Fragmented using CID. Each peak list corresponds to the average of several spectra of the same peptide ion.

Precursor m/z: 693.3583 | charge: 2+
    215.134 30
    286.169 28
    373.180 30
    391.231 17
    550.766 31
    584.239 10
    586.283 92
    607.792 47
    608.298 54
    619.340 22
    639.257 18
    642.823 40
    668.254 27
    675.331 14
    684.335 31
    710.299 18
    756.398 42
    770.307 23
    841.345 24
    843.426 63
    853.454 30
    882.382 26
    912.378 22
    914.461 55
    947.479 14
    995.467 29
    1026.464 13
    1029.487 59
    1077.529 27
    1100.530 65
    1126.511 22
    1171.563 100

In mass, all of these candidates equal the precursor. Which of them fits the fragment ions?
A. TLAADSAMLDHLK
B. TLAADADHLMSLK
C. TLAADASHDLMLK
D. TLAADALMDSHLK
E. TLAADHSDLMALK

TLAADASHDLMLK, listed as C. Match counts for b and y ions: 11 for A, 11 for B, 16 for C, 11 for D and 10 for E.

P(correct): 0.99
Assigned peaks:
* 215.134 = b2+
* 286.169 = b3+
* 391.231 = y3+
* 550.766 = y10++
* 586.283 = y11++
* 619.340 = y5+
* 642.823 = y12++
* 684.335 = prec-H2O++
* 756.398 = y6+
* 843.426 = y7+
* 882.382 = b9+
* 914.461 = y8+
* 995.467 = b10+
* 1029.487 = y9+
* 1100.530 = y10+
* 1126.511 = b11+
* 1171.563 = y11+